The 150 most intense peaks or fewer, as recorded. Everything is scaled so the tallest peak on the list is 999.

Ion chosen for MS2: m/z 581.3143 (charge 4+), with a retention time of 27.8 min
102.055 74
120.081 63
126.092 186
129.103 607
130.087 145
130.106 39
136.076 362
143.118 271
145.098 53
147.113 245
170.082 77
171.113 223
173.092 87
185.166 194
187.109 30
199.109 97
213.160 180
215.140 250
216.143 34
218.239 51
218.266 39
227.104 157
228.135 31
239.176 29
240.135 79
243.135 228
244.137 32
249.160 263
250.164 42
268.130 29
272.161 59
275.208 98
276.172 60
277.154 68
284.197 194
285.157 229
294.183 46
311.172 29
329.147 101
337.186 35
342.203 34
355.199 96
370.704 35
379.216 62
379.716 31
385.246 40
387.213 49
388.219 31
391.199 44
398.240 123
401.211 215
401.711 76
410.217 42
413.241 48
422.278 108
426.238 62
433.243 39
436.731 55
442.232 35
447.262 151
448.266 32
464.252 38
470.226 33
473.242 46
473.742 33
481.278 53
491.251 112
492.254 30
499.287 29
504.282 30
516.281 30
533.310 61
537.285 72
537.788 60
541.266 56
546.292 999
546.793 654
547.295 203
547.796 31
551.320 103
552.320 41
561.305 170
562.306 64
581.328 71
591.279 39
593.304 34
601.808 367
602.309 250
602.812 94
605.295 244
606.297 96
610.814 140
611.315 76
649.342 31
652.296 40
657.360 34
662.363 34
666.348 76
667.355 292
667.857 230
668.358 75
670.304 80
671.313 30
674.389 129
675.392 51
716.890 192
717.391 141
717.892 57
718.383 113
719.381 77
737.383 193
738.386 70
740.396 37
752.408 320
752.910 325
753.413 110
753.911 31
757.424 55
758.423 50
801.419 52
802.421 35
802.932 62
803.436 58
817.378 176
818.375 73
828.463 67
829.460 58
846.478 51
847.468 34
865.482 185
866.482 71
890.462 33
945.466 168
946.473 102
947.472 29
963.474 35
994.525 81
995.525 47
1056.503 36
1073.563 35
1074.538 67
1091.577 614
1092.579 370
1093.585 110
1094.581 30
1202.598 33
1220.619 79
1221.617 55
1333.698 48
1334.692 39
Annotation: 147.113 is y(1)+ +K | 275.208 is y(2)+ +K | 422.278 is y(3)+ +F | 551.320 is y(4)+ +E | 666.348 is y(5)+ +D | 737.383 is y(6)+ +A | 865.482 is y(7)+ +K | 433.243 is y(7)++ | 994.525 is y(8)+ +E | 1091.577 is y(9)+ +P | 546.292 is y(9)++ | 1220.619 is y(10)+ +E | 610.814 is y(10)++ | 1333.698 is y(11)+ +L | 667.355 is y(11)++ | 716.890 is y(12)++ +V | 752.408 is y(13)++ +A | 802.932 is y(14)++ +T | 277.154 is b(2)+ +YI | 491.251 is b(3)+ +K(+86.00) | 605.295 is b(4)+ +N | 718.383 is b(5)+ +L | 410.217 is b(6)++ +T | 890.462 is b(7)+ +A | 129.103 is y(1)-H2O+ | 130.087 is y(1)-NH3+ | 533.310 is y(4)-H2O+ | 847.468 is y(7)-H2O+ | 1073.563 is y(9)-H2O+ | 537.285 is y(9)-H2O++ | 1202.598 is y(10)-H2O+ | 601.808 is y(10)-H2O++ | 473.242 is b(3)-H2O+ | 801.419 is b(6)-H2O+ | 401.211 is b(6)-H2O++ | 436.731 is b(7)-H2O++ | 249.160 is a(2)+ | 143.118 is internal AV-CO | 145.098 is internal TA-CO | 171.113 is internal AV | 173.092 is internal TA | 185.166 is internal VL-CO | 199.109 is internal EP-CO | 213.160 is internal VL | 215.140 is internal LT | 227.104 is internal EP | 228.135 is internal NL | 243.135 is internal LE | 272.161 is internal TAV | 276.172 is internal FK | 284.197 is internal AVL | 329.147 is internal K(+86.00)N | 337.186 is internal PEK-H2O | 342.203 is internal VLE | 355.199 is internal PEK | 385.246 is internal LTAV | 413.241 is internal AVLE | 426.238 is internal PEKA | 442.232 is internal IK(+86.00)N | 541.266 is internal PEKAD | 670.304 is internal PEKADE | 102.055 is imm E | 120.081 is imm F | 136.076 is imm Y | 130.106 is y(1)-H2O+ 13C | 216.143 is internal LT 13C | 244.137 is internal LE 13C | 250.164 is a(2)+ 13C | 401.711 is b(6)-H2O++ 13C | 492.254 is b(3)+ 13C | 537.788 is y(9)-H2O++ 13C | 546.793 is y(9)++ 13C | 547.295 is y(9)++ 13C2 | 547.796 is y(9)++ 13C3 | 552.320 is y(4)+ 13C | 602.309 is y(10)-H2O++ 13C | 602.812 is y(10)-H2O++ 13C2 | 606.297 is b(4)+ 13C | 611.315 is y(10)++ 13C | 667.857 is y(11)++ 13C | 668.358 is y(11)++ 13C2 | 671.313 is internal PEKADE 13C | 717.391 is y(12)++ 13C | 717.892 is y(12)++ 13C2 | 719.381 is b(5)+ 13C | 738.386 is y(6)+ 13C | 752.910 is y(13)++ 13C | 753.413 is y(13)++ 13C2 | 753.911 is y(13)++ 13C3 | 802.421 is b(6)-H2O+ 13C | 803.436 is y(14)++ 13C | 866.482 is y(7)+ 13C | 995.525 is y(8)+ 13C | 1092.579 is y(9)+ 13C | 1093.585 is y(9)+ 13C2 | 1094.581 is y(9)+ 13C3 | 1221.617 is y(10)+ 13C | 1334.692 is y(11)+ 13C
Shortlist:
1. YIK(+86.00)NLTAVLEPEKADEFKK: 0.99
Modified residues: malonylation on K3; Monoisotopic mass: 2321.2155 Da; Matched intensity: 80%; Cleavages seen: 17 of 18

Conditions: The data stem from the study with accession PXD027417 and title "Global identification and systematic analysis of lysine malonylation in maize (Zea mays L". Sample: Zea mays. Qualitative survey of lysine malonylation in maize young leaves. Leaf protein pooled from three plants was digested, fractionated and enriched with an anti-malonyllysine antibody, then analysed by LC-MS/MS to map malonylation sites; there is no comparison between conditions. The proteins had been digested by trypsin. Peptides were fragmented with HCD and the spectra were recorded on Q Exactive Plus.